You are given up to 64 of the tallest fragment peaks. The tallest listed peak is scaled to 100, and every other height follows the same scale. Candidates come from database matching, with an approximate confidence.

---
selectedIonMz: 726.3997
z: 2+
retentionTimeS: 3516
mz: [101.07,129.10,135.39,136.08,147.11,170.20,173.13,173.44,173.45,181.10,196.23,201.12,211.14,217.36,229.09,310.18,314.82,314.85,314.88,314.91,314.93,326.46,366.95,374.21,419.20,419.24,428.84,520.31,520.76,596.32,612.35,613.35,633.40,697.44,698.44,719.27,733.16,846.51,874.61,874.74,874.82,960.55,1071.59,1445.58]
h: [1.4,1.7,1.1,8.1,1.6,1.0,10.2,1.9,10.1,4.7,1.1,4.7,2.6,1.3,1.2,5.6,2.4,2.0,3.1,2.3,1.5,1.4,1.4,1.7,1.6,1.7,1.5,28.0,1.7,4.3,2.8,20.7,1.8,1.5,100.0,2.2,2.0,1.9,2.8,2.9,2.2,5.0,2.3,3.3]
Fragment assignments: y1 +K (147.11) | y2 +Y (310.18) | y4 +PL (520.31) | y5 +L (633.40) | y7 +NV (846.51) | y8 +N (960.55) | b2 +TV (201.12) | y1-H2O (129.10) | y9-NH3 (1071.59) | a2 (173.13) | internal PLY (374.21) | immonium Q (101.07) | immonium Y (136.08)
Hits:
1. TVYQNNVLPLYK, 99%
Calculated monoisotopic mass: 1450.7820 Da; Explained intensity: 28%; Cleavages seen: 7 of 11; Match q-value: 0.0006; From protein: Glycogenin-2 (GYG2, O15488); Position in protein: 285-296; Order not fixed by the main ion series: T1-V2, Y3-Q4, N6-V7, P9-L10

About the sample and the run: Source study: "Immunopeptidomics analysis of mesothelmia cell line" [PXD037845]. Taxonomy: Homo sapiens. Protease: none. Measurements were performed with Orbitrap Fusion as the instrument.